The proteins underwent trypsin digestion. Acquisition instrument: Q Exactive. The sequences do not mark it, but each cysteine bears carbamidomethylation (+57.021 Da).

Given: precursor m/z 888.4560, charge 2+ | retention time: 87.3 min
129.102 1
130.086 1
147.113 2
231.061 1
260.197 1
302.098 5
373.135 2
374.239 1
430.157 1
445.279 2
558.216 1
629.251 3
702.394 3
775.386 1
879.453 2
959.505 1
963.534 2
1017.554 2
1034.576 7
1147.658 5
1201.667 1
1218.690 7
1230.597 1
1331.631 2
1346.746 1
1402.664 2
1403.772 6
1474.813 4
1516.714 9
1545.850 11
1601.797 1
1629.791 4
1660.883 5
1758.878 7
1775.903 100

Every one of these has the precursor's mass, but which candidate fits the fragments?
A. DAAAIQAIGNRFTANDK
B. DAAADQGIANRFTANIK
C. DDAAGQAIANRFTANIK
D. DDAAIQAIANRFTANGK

C.

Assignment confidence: very strong
Interpreted peaks: 129.102 is y1-H2O+ | 130.086 is y1-NH3+ | 147.113 is y1+ | 231.061 is b2+ | 260.197 is y2+ | 302.098 is b3+ | 373.135 is b4+ | 374.239 is y3+ | 430.157 is b5+ | 445.279 is y4+ | 558.216 is b6+ | 629.251 is b7+ | 702.394 is y13++ | 879.453 is parent-H2O++ | 963.534 is y8+ | 1017.554 is y9-NH3+ | 1034.576 is y9+ | 1147.658 is y10+ | 1201.667 is y11-NH3+ | 1218.690 is y11+ | 1230.597 is b12+ | 1331.631 is b13+ | 1346.746 is y12+ | 1402.664 is b14+ | 1403.772 is y13+ | 1474.813 is y14+ | 1516.714 is b15+ | 1545.850 is y15+ | 1601.797 is a16+ | 1629.791 is b16+ | 1660.883 is y16+ | 1775.903 is parent+